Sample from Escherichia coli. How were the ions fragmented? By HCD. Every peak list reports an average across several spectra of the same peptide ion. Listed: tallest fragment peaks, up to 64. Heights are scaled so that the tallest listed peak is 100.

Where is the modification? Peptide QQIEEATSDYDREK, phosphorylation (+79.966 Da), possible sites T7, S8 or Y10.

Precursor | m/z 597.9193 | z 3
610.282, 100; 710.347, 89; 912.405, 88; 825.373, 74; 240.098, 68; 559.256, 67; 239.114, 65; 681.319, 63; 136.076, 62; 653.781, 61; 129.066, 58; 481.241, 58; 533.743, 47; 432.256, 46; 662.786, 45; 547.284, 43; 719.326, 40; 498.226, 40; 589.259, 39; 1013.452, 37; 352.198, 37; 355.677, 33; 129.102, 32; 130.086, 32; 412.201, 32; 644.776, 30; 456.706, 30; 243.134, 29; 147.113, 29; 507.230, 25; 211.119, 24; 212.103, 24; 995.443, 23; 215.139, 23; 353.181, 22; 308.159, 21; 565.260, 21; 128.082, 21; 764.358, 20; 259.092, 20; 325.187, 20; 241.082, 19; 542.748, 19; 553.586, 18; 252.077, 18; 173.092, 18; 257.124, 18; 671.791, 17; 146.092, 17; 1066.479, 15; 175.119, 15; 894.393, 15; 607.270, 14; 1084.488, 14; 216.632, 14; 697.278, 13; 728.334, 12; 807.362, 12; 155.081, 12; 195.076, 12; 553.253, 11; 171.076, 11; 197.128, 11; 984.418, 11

Checked against y7++ at 456.706 and y7 at 912.405: T7 fits, no fit for S8. The modification must be on T7, not on Y10, to fit y5 at 710.347, y6 at 825.373 and y7 at 912.405. Assigned site T7: QQIEEAT(+79.97)SDYDREK.

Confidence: fairly high
Peak labels:
- 129.10: y1-H2O
- 130.09: y1-NH3
- 136.08: Imm-Y
- 147.11: y1
- 215.14: internal IE-CO
- 216.63: y3++
- 239.11: b2-H2O
- 240.10: b2-NH3
- 241.08: internal EE-H2O
- 243.13: internal IE
- 257.12: b2
- 259.09: internal EE
- 352.20: b3-H2O
- 353.18: b3-NH3
- 355.68: y5++
- 432.26: y3
- 456.71: y7++
- 481.24: b4-H2O
- 498.23: y8-H3PO4++
- 533.74: y9-H3PO4++
- 547.28: y4
- 565.26: prec-H3PO4+++
- 610.28: b5-H2O
- 662.79: y11-H3PO4++
- 681.32: b6-H2O
- 710.35: y5
- 719.33: y12-H3PO4++
- 807.36: y6-H2O
- 825.37: y6
- 894.39: y7-H2O
- 912.41: y7
- 984.42: b9-H3PO4
- 995.44: y8-H3PO4
- 1066.48: y9-H3PO4